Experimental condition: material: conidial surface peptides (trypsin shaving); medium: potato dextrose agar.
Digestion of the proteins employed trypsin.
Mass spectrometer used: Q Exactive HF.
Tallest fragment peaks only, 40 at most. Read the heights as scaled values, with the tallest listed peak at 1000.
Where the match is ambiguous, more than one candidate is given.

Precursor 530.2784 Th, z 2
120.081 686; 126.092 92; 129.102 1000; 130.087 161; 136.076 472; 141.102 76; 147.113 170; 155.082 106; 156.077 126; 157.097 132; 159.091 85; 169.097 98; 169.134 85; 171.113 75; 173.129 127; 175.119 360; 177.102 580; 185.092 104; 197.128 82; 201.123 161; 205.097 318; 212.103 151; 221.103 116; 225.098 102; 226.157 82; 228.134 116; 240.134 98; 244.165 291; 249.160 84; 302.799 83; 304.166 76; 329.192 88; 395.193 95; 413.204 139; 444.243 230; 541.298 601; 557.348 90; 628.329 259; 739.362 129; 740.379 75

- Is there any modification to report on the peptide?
  The answer is no.

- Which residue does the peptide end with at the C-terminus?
  The residue is lysine (K).

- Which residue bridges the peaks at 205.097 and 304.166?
  Difference 99.069, in line with valine (V) (residue mass 99.068).

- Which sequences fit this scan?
  GFVQSPPAEK
Estimated confidence: almost certain

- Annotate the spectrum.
  129.102,y1-H2O
120.081,F immonium
541.298,y5
177.102,a2
205.097,b2
628.329,y6
444.243,y4
147.113,y1
130.087,y1-NH3
157.097,int(SP-CO)
739.362,y7-NH3
228.134,int(VQ)
185.092,int(SP)
169.097,int(PA)
395.193,int(PPAE)
304.166,b3
141.102,int(PA-CO)